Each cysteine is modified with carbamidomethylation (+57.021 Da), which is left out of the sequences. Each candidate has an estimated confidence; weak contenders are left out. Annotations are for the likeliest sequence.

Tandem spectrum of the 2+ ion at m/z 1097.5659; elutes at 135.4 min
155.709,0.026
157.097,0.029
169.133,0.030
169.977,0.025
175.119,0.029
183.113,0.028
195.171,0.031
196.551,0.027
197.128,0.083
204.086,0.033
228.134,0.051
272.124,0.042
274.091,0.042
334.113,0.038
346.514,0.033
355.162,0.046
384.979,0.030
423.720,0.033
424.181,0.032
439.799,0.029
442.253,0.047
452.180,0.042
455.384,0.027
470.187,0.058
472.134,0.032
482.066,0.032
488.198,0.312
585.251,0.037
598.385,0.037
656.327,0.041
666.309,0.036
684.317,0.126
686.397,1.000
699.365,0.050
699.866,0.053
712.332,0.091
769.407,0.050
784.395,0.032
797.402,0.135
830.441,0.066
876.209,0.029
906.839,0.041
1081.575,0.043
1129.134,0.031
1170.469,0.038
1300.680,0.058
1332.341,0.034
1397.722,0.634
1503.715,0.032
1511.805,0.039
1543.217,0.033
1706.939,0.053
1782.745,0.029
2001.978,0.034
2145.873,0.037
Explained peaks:
- a2, 157.10
- internal PV-CO, 169.13
- y1, 175.12
- internal PV, 197.13
- b3, 272.12
- b4-H2O, 355.16
- b5-H2O, 470.19
- b5, 488.20
- b6, 585.25
- a7, 656.33
- b7-H2O, 666.31
- b7, 684.32
- y6, 686.40
- y13++, 699.37
- y13++ isotope, 699.87
- a8, 769.41
- y7-NH3, 784.40
- b8, 797.40
- y12, 1300.68
- y13, 1397.72
- y16, 1706.94
Candidates:
1) PSSTDPVIPPITMGDPPIGFR 0.90
Modified residues: none
Molecular formula: C99H156N24O30S
Precursor mass error: +1.5 ppm
Matched intensity: 70%
Backbone bonds with an ion: 8 of 20
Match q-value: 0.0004
Observed mass: 2193.117 Da
Order not fixed by the main ion series: P1-S3, T4-D5, P10-D15, P16-F20

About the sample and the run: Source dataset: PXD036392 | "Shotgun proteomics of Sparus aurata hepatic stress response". The sample was sourced from Sparus aurata. The sample: material: liver; trial: overcrowding; time: 54 days. The proteins had been digested by trypsin. The instrument in this experiment was Q Exactive.